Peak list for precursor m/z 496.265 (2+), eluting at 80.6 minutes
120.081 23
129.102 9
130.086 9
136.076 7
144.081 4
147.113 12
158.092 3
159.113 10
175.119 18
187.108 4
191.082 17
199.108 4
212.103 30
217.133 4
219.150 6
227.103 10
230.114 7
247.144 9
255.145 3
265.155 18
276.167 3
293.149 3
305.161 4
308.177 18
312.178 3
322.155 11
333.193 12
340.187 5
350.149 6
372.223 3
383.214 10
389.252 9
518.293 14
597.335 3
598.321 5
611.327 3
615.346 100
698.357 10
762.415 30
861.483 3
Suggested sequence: [Carbamyl]-SVFPELTR
Estimated confidence: firm
Mods: carbamylation on the N-terminus | Molecular formula: C44H70N12O14 | Share of listed intensity explained: 67% | Protein match: Titin (TTN, Q8WZ42)
Assigned peaks: y5 615.346, b2-H2O 212.103, y6 762.415, imm. F 120.081, y1 175.119, y5^2 308.177, y4 518.293, internal PE 227.103, b6-H2O 698.357, internal VF 247.144, y3 389.252, b2 230.114, internal VF-CO 219.150, internal PEL 340.187, y5-NH3 598.321, internal PE-CO 199.108, y7 861.483, y3-NH3 372.223, y2 276.167, y1-NH3 158.092, y5-H2O 597.335

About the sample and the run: The origin of the sample is Homo sapiens. The sample: clinical group: histologically normal; time: fetal; material: heart; extract: basic reversed-phase peptide fractionation; method: basic reversed-phase fractionation, LTQ Orbitrap Elite; fraction: 04. The sample was digested using trypsin. Fragment ions were generated by HCD.